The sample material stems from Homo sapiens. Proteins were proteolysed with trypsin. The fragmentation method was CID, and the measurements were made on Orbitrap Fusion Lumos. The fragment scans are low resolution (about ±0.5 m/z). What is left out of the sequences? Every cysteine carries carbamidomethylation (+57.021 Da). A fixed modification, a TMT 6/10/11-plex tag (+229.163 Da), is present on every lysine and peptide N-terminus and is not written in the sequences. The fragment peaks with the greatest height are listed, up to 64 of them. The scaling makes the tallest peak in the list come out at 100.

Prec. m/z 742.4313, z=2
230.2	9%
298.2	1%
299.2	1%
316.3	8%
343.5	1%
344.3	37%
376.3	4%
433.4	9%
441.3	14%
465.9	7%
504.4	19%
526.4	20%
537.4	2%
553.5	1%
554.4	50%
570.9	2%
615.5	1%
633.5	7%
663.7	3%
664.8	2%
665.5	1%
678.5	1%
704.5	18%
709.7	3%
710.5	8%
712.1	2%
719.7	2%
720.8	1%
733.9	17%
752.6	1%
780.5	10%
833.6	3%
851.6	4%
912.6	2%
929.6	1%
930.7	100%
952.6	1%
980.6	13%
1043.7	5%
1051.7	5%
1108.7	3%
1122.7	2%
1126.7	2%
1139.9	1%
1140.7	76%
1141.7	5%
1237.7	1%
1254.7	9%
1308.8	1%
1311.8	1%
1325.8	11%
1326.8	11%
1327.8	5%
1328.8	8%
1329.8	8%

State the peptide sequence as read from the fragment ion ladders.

The neutral mass is 1482.848 Da for the 2+ precursor at m/z 742.4313.

y ladder, read from the C-terminal end, beginning with water plus a proton (19.018):
y1 376.3: +357.3 = K(+229.16)
y2 433.4: +57.1 = G
y3 504.4: +71.0 = A
y5 704.5: +200.1 = possibly A + E, or L/I + S, or T + V (order not shown)
y7 930.7: +226.2 = possibly E + P, or L/I + L/I (order not shown)
y8 1043.7: +113.0 = L/I
y9 1140.7: +97.0 = P
Interval from the last y ion to the full peptide (MH+): 343.2 = N with the terminal +229.16

b ladder as read from the N-terminus, with a proton (1.007) as the base:
b1 344.3: +343.3 = N with the terminal +229.16
b2 441.3: +97.0 = P
b3 554.4: +113.1 = L/I
b5 780.5: +226.1 = possibly E + P, or L/I + L/I (order not shown)
b6 851.6: +71.1 = A
b7 980.6: +129.0 = E
b8 1051.7: +71.1 = A
b9 1108.7: +57.0 = G
Gap from the last b ion to MH+ - H2O: 357.1 = K(+229.16)

The steps fix NPL[226.1 Da]AEAGK, where a mass stands for residues that they leave open. Each L may be isoleucine.

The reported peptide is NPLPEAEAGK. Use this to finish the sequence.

The gap of 226.1 is PE, calculated 226.095.
Whole peptide: calculated 1482.845 Da, measured 1482.848.

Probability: 0.99
Peaks accounted for:
  930.7 y7+
  1140.7 y9+
  554.4 b3+
  344.3 b1+
  526.4 a3+
  504.4 y3+
  704.5 y5+
  733.9 precursor-H2O++
  441.3 b2+
  980.6 b7+
  780.5 b5+
  433.4 y2+
  316.3 a1+
  465.9 y7++
  1051.7 b8+
  1043.7 y8+
  1141.7 y9+ 13C
  851.6 b6+
  376.3 y1+
  1108.7 b9+
  537.4 b3-NH3+
  912.6 y7-H2O+
  1122.7 y9-H2O+